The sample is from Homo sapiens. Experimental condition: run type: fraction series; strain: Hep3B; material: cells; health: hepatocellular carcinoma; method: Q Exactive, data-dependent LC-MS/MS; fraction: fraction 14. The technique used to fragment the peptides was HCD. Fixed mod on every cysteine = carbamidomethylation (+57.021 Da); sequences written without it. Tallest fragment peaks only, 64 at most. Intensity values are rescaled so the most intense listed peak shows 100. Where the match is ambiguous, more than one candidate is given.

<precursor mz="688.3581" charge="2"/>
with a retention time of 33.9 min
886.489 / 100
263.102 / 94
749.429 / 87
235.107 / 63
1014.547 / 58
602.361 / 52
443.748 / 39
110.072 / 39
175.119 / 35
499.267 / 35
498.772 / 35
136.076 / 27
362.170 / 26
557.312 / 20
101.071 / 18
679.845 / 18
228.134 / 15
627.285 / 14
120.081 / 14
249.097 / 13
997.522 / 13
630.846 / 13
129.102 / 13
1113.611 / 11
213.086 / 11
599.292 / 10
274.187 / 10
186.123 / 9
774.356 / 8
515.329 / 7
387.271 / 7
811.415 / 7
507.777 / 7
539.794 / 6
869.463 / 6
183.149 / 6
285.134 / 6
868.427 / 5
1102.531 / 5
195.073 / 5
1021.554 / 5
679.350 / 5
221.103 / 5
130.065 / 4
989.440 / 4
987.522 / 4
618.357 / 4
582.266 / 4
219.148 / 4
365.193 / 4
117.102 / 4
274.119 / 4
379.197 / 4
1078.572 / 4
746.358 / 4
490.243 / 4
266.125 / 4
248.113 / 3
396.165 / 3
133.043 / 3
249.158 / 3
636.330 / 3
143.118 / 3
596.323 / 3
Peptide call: DFVQHFSQIVR
Probability: 99%
Formula: C63H94N18O17
Error: -2.0 ppm
Protein match: Farnesyl pyrophosphate synthase (FDPS, P14324)
Measured neutral mass: 1374.702 Da
Order taken from the database: none
Ion assignments: 175.119: y_1 | 274.187: y_2 | 387.271: y_3 | 515.329: y_4 | 602.361: y_5 | 749.429: y_6 | 886.489: y_7 | 443.748: y_7^2+ | 1014.547: y_8 | 507.777: y_8^2+ | 1113.611: y_9 | 557.312: y_9^2+ | 630.846: y_10^2+ | 263.102: b_2 | 362.170: b_3 | 627.285: b_5 | 774.356: b_6 | 989.440: b_8 | 1102.531: b_9 | 869.463: y_7-17 | 997.522: y_8-17 | 498.772: y_8-18^2+ | 499.267: y_8-17^2+ | 235.107: a_2 | 599.292: a_5 | 746.358: a_6 | 679.350: precursor-18^2+ | 679.845: precursor-17^2+ | 228.134: internal VQ | 266.125: internal QH | 285.134: internal HF | 365.193: internal VQH | 101.071: Q immonium | 110.072: H immonium | 120.081: F immonium